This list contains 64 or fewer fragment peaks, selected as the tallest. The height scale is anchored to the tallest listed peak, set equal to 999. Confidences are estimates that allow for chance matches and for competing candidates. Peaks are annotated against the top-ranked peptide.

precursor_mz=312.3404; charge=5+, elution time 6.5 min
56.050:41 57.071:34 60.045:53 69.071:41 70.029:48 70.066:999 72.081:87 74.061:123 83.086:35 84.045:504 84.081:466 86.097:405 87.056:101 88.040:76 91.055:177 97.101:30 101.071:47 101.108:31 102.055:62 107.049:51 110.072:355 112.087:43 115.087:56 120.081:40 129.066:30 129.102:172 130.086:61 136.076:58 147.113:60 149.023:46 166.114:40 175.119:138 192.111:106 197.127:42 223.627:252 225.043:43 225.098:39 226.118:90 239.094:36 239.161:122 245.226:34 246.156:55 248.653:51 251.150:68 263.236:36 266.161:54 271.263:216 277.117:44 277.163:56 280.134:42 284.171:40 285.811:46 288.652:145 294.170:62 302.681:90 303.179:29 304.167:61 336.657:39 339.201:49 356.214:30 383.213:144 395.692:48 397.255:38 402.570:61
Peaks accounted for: y1 +R at 175.119, y2++ +R at 166.114, y3++ +D at 223.627, y6++ +TQD at 395.692, y5-NH3++ at 336.657, a1 at 102.055, immonium S at 60.045, immonium T at 74.061, immonium E-H2O at 84.045, immonium N at 87.056, immonium D at 88.040, immonium Q at 101.071, immonium H at 110.072, immonium R-NH3 at 112.087, immonium Y at 136.076
Proposed peptide: ENYSHHTQDDRR, strong
Elemental formula: C62H92N24O24
Intensity explained: 29%
Precursor neutral mass: 1556.666 Da
Order taken from the database: E1-H6, T7-D9

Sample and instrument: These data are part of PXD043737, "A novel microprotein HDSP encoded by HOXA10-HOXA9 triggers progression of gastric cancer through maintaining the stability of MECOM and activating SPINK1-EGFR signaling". The sample under study is from Homo sapiens. Proteolysis was carried out with trypsin. Instrument: Q Exactive HF, HCD.